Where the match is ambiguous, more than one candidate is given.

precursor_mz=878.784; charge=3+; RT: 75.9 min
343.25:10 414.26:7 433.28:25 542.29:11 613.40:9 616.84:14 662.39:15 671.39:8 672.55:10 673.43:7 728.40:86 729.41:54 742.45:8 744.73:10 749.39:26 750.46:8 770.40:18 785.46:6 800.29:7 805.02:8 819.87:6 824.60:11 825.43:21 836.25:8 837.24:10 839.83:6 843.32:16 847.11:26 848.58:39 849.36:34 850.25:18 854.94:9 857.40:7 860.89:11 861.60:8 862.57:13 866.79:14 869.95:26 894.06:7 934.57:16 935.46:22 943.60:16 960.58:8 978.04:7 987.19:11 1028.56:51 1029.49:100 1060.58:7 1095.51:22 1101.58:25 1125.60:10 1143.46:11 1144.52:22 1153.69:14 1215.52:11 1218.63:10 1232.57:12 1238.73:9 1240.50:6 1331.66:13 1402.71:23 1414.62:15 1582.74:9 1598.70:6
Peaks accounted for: 433.28 y2, 662.39 y5, 749.39 y6, 848.58 y7, 935.46 y8, 1095.51 y9, 1232.57 y10, 616.84 y10++, 824.60 y15++, 1060.58 y21++, 1153.69 y22++, 671.39 b4, 742.45 b5, 1218.63 b11, 1331.66 b12, 1402.71 b13, 770.40 b14++, 894.06 b16++, 943.60 b17++, 987.19 b18++, 1101.58 b21++, 1215.52 y10-NH3, 728.40 y13-H2O++, 825.43 b6-H2O, 934.57 b17-H2O++, 978.04 b18-H2O++, 1144.52 y22-H2O++ or b10-NH3, 750.46 y6 M+1
Proposed sequence: (+229.16)-VWGVATGSSSGLAHC(+57.02)SVSGGDGK(+229.16) - 99%
Modifications: a TMT 6/10/11-plex tag on the N-terminus, carbamidomethylation on C15 and a TMT 6/10/11-plex tag on K23; Theoretical neutral mass: 2633.3273 Da; Explained intensity: 47%; Bond coverage: 14 of 22; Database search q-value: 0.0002; Organism: Homo sapiens; Neutral mass: 2633.330 Da; Stretches of unproven order: G3-V4, T6-S8, S9-G11, G19-D21, G22-K23

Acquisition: The sample was prepared from Homo sapiens. Recorded for this sample: run type: fraction series; strain: Jurkat; material: cells; health: T-cell acute lymphoblastic leukemia cell line; time: 4 hours; tmt channels: vehicle (DMSO) x3, ALV1 1 µM, ALV2 1 µM; fraction: 4. Proteolysis was carried out with trypsin. Instrument: Orbitrap Fusion Lumos; fragmentation: CID. Expect fragment mass errors of up to 0.5 m/z.